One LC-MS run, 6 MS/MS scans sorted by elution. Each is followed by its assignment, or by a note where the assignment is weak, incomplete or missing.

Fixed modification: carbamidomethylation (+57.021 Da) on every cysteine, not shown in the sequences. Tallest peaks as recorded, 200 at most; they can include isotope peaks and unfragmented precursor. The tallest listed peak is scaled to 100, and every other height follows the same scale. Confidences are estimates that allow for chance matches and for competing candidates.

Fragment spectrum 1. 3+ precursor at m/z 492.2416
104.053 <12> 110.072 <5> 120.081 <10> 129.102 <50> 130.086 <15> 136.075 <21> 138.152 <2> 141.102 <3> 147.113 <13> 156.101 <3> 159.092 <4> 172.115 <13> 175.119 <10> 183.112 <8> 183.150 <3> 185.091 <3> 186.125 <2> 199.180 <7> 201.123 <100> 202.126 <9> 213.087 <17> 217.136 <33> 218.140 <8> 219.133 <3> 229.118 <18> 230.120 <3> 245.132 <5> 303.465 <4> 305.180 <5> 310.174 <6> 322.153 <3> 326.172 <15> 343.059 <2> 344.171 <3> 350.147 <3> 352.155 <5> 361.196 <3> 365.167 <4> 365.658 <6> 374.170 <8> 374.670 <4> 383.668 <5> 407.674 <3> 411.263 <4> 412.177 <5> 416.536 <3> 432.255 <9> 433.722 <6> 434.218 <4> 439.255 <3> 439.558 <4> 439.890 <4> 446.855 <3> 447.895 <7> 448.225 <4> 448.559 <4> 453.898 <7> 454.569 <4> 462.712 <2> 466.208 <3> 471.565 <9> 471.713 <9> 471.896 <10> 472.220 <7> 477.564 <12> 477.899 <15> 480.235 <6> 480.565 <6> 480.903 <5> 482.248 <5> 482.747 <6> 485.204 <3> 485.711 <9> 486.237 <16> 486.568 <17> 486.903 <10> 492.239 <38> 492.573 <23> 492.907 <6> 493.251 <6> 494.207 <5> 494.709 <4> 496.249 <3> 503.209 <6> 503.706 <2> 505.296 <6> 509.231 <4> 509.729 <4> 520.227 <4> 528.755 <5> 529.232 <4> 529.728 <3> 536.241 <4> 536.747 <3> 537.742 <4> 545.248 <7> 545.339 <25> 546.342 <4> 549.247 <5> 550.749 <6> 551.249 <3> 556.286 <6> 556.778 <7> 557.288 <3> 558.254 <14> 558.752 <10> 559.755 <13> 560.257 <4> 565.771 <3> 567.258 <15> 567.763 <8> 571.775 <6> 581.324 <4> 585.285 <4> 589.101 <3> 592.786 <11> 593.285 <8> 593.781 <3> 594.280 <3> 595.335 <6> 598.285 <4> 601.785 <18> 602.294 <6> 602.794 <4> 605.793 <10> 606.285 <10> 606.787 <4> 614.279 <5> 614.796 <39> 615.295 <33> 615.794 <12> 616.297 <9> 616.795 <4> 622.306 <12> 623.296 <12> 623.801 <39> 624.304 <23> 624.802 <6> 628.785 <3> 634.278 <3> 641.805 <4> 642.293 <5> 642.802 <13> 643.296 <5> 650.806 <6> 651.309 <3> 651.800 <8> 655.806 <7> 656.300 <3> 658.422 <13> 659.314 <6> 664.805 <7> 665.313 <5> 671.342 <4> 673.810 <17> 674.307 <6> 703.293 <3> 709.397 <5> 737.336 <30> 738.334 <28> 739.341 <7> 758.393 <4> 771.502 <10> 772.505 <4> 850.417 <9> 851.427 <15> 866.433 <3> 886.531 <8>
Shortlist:
1) DLLKEEGFSLGTK and a calcium ion in place of two protons (+37.947 Da), position not fixed by the fragments - 90%
Peak labels:
| m/z | ion |
|---|---|
| 147.113 | y1 |
| 305.180 | y3 |
| 505.296 | y5 |
| 503.209 | y9^2+ |
| 567.258 | y10^2+ |
| 623.801 | y11^2+ |
| 453.898 | y12^3+ |
| 229.118 | b2 |
| 383.668 | b6^2+ |
| 412.177 | b7^2+ |
| 485.711 | b8^2+ |
| 529.232 | b9^2+ |
| 614.279 | b11^2+ |
| 664.805 | b12^2+ |
| 129.102 | y1-H2O |
| 130.086 | y1-NH3 |
| 494.207 | y9-H2O^2+ |
| 558.254 | y10-H2O^2+ |
| 614.796 | y11-H2O^2+ |
| 671.342 | y12-H2O^2+ |
| 520.227 | b9-H2O^2+ |
| 655.806 | b12-H2O^2+ |
| 201.123 | a2 |
| 486.237 | parent-H2O^3+ |
| 486.568 | parent-NH3^3+ |
| 492.239 | parent^3+ |
| 120.081 | immonium F |
| 202.126 | a2 13C |
| 230.120 | b2 13C |
| 486.903 | parent-NH3^3+ 13C |
| 492.573 | parent^3+ 13C |
| 492.907 | parent^3+ 13C2 |
| 494.709 | y9-H2O^2+ 13C |
| 503.706 | y9^2+ 13C |
| 558.752 | y10-H2O^2+ 13C |
| 567.763 | y10^2+ 13C |
| 615.295 | y11-H2O^2+ 13C |
| 615.794 | y11-H2O^2+ 13C2 |
| 616.297 | y11-H2O^2+ 13C3 |
| 624.304 | y11^2+ 13C |
| 624.802 | y11^2+ 13C2 |
| 665.313 | b12^2+ 13C |

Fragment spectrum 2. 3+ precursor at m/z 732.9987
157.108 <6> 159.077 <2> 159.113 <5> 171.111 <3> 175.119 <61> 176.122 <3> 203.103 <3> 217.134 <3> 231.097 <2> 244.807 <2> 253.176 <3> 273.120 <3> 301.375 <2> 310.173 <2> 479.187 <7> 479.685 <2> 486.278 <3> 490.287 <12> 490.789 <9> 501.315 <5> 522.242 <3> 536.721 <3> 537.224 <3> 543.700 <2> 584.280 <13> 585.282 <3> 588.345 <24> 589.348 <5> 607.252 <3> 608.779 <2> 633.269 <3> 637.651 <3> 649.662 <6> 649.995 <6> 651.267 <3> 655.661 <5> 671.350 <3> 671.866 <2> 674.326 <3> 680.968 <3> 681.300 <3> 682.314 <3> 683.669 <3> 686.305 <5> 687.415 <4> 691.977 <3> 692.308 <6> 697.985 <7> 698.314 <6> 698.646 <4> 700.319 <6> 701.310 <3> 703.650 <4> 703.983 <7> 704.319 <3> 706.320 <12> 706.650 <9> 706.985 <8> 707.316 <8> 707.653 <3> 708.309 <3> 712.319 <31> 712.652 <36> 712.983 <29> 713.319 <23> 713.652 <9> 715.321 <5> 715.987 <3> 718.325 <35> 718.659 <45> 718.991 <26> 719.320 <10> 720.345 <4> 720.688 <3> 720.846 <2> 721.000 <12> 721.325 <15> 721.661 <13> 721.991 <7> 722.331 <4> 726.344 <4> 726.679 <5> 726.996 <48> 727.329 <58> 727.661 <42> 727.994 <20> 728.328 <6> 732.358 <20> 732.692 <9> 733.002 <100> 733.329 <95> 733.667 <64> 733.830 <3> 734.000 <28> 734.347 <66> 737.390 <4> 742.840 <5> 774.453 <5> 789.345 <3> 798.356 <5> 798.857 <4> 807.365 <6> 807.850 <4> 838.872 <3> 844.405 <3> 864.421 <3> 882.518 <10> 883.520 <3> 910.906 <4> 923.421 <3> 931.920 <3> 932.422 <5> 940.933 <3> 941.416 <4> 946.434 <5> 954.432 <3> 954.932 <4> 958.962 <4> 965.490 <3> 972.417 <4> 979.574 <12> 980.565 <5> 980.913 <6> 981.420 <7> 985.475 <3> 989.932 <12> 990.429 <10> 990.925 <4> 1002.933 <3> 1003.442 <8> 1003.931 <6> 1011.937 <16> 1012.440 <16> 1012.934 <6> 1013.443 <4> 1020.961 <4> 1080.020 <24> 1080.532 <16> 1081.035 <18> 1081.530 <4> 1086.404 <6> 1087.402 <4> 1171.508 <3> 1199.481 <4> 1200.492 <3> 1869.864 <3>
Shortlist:
1) RPNTDELGLEQVGVEMTDR plus a calcium ion in place of two protons (+37.947 Da), site not determined - 90%
Peak labels:
| m/z | ion |
|---|---|
| 175.119 | y1 |
| 522.242 | y4 |
| 651.267 | y5 |
| 807.365 | y7 |
| 686.305 | y12^2+ |
| 742.840 | y13^2+ |
| 972.417 | y17^2+ |
| 1020.961 | y18^2+ |
| 680.968 | y18^3+ |
| 584.280 | b5 |
| 954.432 | b17^2+ |
| 1011.937 | b18^2+ |
| 157.108 | y1-H2O |
| 273.120 | y2-NH3 |
| 633.269 | y5-H2O |
| 789.345 | y7-H2O |
| 798.356 | y14-H2O^2+ |
| 715.321 | b13-H2O^2+ |
| 1002.933 | b18-H2O^2+ |
| 1003.442 | b18-NH3^2+ |
| 726.996 | parent-H2O^3+ |
| 733.002 | parent^3+ |
| 176.122 | y1 13C |
| 585.282 | b5 13C |
| 681.300 | y18^3+ 13C |
| 727.329 | parent-H2O^3+ 13C |
| 727.661 | parent-H2O^3+ 13C2 |
| 727.994 | parent-H2O^3+ 13C3 |
| 798.857 | y14-H2O^2+ 13C |
| 954.932 | b17^2+ 13C |
| 1012.440 | b18^2+ 13C |
| 1012.934 | b18^2+ 13C2 |
| 1013.443 | b18^2+ 13C3 |

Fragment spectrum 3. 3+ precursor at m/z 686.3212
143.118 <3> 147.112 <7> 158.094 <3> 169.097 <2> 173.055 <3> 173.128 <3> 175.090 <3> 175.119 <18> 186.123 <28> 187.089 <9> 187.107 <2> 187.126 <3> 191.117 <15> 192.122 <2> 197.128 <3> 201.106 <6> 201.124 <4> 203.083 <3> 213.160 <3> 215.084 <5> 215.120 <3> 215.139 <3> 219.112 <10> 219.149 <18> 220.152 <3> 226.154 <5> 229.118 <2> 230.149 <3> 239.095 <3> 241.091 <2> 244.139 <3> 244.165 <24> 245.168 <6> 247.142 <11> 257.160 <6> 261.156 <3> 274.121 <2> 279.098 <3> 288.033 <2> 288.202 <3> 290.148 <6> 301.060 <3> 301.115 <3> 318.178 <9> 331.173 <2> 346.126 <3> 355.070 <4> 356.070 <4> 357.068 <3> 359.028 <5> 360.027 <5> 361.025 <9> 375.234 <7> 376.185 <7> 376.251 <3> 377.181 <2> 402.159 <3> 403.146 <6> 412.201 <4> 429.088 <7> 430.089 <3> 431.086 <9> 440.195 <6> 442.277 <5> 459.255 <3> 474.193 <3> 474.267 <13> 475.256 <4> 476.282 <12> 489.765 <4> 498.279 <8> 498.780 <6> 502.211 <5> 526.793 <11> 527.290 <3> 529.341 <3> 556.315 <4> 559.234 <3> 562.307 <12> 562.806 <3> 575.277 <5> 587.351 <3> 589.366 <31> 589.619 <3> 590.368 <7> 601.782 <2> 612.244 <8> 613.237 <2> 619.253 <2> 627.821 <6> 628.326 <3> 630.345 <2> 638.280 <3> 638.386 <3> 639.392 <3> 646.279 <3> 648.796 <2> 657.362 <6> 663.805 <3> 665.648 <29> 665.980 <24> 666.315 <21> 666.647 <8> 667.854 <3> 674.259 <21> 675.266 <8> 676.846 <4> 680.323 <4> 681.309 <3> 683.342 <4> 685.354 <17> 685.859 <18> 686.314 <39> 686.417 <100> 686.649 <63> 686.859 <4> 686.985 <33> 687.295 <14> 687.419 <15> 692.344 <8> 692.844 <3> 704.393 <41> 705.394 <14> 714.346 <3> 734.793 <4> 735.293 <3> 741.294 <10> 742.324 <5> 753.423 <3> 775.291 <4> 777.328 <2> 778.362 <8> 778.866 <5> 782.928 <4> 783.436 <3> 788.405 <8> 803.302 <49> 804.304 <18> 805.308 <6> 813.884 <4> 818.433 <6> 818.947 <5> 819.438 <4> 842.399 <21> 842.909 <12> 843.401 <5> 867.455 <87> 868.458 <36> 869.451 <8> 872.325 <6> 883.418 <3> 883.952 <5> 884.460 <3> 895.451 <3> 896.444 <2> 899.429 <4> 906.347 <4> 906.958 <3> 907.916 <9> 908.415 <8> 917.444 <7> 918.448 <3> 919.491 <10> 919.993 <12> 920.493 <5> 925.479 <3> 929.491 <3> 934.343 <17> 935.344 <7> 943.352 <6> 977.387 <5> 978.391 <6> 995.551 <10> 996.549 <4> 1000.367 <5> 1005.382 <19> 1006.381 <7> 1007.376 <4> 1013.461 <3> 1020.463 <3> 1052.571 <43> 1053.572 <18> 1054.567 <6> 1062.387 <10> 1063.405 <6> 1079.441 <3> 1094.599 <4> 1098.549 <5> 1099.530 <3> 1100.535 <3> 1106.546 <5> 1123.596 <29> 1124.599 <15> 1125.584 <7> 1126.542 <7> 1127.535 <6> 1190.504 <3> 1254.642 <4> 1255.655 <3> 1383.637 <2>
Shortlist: unassigned

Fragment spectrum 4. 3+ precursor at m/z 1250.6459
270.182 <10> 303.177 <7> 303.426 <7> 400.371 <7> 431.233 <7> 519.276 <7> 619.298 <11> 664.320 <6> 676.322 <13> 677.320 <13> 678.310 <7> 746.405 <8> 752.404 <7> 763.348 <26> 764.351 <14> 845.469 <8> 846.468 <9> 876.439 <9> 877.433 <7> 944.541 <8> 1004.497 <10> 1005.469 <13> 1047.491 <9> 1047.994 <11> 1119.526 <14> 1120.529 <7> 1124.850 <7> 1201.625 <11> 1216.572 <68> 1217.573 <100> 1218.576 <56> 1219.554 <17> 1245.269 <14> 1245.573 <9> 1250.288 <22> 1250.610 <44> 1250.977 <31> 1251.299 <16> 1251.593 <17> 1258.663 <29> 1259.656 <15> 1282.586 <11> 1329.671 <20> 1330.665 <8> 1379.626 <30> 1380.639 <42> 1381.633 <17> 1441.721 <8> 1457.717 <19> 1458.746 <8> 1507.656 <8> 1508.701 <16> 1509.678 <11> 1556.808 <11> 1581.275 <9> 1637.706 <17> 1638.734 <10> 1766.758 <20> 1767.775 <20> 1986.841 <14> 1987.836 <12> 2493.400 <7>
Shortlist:
1) VVINYFNNEKDANSVKEEVVQAGGEAVVVQGDVTK as its M+1 isotope - 40%
2) VVINYFNNEKDANSVKEEVVQ(+0.98)AGGEAVVVQGDVTK - 10%
Either deamidation, or the instrument picked a heavier isotope.
Peak labels (top candidate):
| m/z | ion |
|---|---|
| 519.276 | y5 |
| 746.405 | y7 |
| 845.469 | y8 |
| 944.541 | y9 |
| 1201.625 | y12 |
| 1258.663 | y13 |
| 1329.671 | y14 |
| 1556.808 | y16 |
| 1047.491 | b18^2+ |
| 1441.721 | y28-NH3^2+ |
| 846.468 | y8 13C |
| 1047.994 | b18^2+ 13C |
| 1259.656 | y13 13C |
| 1330.665 | y14 13C |

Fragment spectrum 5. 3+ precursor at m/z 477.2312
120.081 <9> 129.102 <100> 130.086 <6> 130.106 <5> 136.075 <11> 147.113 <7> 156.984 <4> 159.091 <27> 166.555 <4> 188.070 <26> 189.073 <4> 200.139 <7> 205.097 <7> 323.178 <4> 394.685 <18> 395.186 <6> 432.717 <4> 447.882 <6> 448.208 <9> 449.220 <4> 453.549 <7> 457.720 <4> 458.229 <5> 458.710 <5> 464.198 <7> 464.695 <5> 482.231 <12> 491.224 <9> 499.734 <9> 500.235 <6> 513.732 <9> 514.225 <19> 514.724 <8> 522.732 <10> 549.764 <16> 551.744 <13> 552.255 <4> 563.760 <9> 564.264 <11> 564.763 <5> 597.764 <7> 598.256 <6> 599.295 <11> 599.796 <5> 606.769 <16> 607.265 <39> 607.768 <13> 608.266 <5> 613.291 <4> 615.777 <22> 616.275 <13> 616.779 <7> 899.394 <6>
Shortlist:
1) AKQAGGEVLAYVW and a calcium ion in place of two protons (+37.947 Da), position not fixed by the fragments - 40%
Peak labels:
| m/z | ion |
|---|---|
| 205.097 | y1 |
| 453.549 | y12^3+ |
| 200.139 | b2 |
| 482.231 | b10^2+ |
| 563.760 | b11^2+ |
| 613.291 | b12^2+ |
| 449.220 | y3-H2O |
| 899.394 | y7-H2O |
| 136.075 | immonium Y |
| 159.091 | immonium W |
| 564.264 | b11^2+ 13C |
| 564.763 | b11^2+ 13C2 |

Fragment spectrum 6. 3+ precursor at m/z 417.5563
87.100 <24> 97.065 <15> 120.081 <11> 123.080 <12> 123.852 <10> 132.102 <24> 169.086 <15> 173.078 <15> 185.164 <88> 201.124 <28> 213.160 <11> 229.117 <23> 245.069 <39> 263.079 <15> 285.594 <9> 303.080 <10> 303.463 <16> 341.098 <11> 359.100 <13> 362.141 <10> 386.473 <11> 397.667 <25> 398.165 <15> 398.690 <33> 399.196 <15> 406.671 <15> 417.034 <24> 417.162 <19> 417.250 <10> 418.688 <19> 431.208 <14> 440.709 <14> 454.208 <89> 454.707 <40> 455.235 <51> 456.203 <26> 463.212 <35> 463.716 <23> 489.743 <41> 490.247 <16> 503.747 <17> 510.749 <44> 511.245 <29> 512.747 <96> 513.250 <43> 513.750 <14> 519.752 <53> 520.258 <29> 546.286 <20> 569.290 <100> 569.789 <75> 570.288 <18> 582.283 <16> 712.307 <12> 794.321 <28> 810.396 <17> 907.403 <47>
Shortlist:
1) LVEVVEEAVII + a calcium ion in place of two protons (+37.947 Da) (site open) - 55%
Peak labels:
| m/z | ion |
|---|---|
| 132.102 | y1 |
| 582.283 | y5 |
| 810.396 | y7 |
| 213.160 | b2 |
| 907.403 | b8 |
| 185.164 | a2 |

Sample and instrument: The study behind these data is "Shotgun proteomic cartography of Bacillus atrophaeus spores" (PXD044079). Organism(s): Bacillus atrophaeus ATCC 9372. Protease: trypsin. MS instrument: Q Exactive HF.